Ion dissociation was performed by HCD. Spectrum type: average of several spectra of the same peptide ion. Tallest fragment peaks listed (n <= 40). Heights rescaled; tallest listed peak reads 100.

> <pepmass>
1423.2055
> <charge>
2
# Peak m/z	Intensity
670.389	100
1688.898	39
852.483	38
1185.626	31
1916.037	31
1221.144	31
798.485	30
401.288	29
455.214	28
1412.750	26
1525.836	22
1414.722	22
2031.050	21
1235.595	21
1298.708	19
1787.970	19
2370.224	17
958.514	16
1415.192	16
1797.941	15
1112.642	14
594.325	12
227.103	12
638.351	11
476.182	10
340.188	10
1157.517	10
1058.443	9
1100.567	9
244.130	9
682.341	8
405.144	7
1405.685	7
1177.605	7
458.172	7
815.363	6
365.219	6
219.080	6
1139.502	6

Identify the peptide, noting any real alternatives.
SMADAPEIDGAVYLNGETNVKPGDILR
Conf.: very high, 99%

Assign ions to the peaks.
b2 at 219.080, internal-PE at 227.103, internal-PEI at 340.188, y3 at 401.288, b4 at 405.144, internal-PEID at 455.214, b5-H2O at 458.172, b5 at 476.182, y6 at 670.389, y7 at 798.485, b8 at 815.363, y18++ at 958.514, b11 at 1058.443, y10 at 1112.642, b12-H2O at 1139.502, b12 at 1157.517, y22++ at 1185.626, y23++ at 1221.144, y12 at 1298.708, y13 at 1412.750, y14 at 1525.836, y15 at 1688.898, y16 at 1787.970, y18 at 1916.037, y19 at 2031.050, y22 at 2370.224

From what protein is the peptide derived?
Ribosomal protein uS12 methylthiotransferase RimO (rimO, P0AEI4), residues 399 to 425.

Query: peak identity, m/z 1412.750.
m/z 1412.750 is y13: the last 13 residues (NGETNVKPGDILR), charge 1+.

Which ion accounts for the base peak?
The signal at m/z 670.389 is annotated y6: the last 6 residues (PGDILR), charge 1+.

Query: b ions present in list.
b2, b4, b5, b8, b11 and b12.